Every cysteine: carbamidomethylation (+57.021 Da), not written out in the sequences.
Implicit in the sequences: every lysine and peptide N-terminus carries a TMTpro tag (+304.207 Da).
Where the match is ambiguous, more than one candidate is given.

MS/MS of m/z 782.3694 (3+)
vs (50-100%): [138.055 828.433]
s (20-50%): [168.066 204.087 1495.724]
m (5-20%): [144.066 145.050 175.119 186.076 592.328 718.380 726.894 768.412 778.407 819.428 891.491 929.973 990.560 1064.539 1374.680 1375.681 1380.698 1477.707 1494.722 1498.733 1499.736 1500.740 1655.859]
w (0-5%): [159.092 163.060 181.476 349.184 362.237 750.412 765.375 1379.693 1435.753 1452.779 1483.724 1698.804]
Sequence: GTEWLVN[Glycan:HexNAc2Hex3]SSR - fairly high
Mods: an N-glycan of composition HexNAc2Hex3 on N7; Precursor mass error: -0.1 ppm; Matched intensity: 69%; Measured neutral mass: 2344.086 Da
Assignments: {"138.06": "ox HexNAc fragment", "144.07": "ox HexNAc fragment", "159.09": "Imm-W", "168.07": "ox HexNAc-2H2O", "175.12": "y1+", "186.08": "ox HexNAc-H2O", "204.09": "ox HexNAc", "349.18": "y3+", "362.24": "b1+", "592.33": "b3+", "726.89": "Y0++", "750.41": "a4+", "778.41": "b4+", "828.43": "Y1++", "891.49": "b5+", "929.97": "Y2++", "990.56": "b6+", "1452.78": "Y0+", "1655.86": "Y1+"}

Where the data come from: Species listed for the study: Homo sapiens and Mus musculus. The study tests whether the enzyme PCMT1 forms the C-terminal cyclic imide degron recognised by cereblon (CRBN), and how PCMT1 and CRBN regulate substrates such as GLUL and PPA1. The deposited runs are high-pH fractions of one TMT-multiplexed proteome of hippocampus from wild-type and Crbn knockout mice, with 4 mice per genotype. Protease used: trypsin. Instrument used: Orbitrap Eclipse. Fragmentation used: HCD.